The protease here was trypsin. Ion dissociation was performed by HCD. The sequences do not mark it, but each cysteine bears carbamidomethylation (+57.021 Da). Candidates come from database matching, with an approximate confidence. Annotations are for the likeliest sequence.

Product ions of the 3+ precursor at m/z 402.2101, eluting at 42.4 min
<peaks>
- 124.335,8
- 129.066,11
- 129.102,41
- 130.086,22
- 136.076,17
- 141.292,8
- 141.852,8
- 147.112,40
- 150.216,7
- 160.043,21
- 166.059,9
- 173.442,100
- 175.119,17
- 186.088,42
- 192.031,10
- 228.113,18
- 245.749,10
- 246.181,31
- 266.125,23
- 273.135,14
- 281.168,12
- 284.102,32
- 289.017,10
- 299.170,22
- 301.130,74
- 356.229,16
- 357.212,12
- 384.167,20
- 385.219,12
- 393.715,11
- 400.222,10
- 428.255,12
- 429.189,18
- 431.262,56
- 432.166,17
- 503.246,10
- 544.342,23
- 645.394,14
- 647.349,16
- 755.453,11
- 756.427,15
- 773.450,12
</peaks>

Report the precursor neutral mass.
M = (m/z − 1.00728) × 3 = 1203.608 Da.

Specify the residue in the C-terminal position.
Lysine (K).

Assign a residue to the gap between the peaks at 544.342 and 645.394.
The two peaks differ by 101.052; this matches threonine (T), residue mass 101.048.

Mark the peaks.
y1 +K at 147.11; y2 +V at 246.18; y4 +GQ at 431.26; y5 +L at 544.34; y6 +T at 645.39; y7 +Q at 773.45; b3 +MYH at 432.17; y1-H2O at 129.10; y1-NH3 at 130.09; y3-H2O at 356.23; y3-NH3 at 357.21; y7-H2O at 755.45; y7-NH3 at 756.43; int LGQ at 299.17; int YHQ at 429.19; immonium Y at 136.08

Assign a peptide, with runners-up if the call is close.
#1 MYHQTLGQVK 99%

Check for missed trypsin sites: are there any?
Zero missed sites.